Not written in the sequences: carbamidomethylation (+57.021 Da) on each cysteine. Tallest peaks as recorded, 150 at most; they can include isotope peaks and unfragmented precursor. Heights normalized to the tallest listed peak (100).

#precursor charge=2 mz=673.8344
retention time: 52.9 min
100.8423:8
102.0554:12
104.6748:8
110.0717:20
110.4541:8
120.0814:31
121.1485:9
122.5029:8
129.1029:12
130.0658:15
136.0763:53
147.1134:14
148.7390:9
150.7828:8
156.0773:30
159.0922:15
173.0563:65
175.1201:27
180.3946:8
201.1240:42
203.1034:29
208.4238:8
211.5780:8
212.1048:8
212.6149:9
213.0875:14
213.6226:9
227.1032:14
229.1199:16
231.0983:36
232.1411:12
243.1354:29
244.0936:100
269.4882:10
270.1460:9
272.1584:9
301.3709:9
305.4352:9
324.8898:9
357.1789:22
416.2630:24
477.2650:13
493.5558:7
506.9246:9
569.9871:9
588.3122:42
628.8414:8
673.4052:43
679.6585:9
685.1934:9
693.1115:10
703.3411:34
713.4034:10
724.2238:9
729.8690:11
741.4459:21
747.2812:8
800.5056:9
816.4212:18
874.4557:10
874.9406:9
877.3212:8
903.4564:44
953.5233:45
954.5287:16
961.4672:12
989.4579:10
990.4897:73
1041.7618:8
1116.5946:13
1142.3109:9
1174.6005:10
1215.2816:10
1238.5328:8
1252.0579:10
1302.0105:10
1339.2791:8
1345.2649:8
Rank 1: [+43.0058]-EALSSLDGDLAGR (99%)
Molecular formula: C54H91N17O23
Error: +5.1 ppm
Matched intensity: 35%
Backbone bonds with an ion: 10 of 12
Protein's organism: Homo sapiens
Observed mass: 1345.654 Da
Stretches of unproven order: G8-D9, L10-A11
Peak identities: b2 at 244.0936, y10 at 990.4897, b1 at 173.0563, y9 at 903.4564, y6 at 588.3122, y7 at 703.3411, y1 at 175.1201, y4 at 416.2630, b3 at 357.1789, y8 at 816.4212, y2 at 232.1411, E immonium at 102.0554, y12 at 1174.6005

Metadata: This one is from Homo sapiens. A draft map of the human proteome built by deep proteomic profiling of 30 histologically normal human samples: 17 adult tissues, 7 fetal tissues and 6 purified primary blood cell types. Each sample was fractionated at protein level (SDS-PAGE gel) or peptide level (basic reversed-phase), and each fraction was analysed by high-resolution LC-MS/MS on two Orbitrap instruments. Fragmentation method: HCD.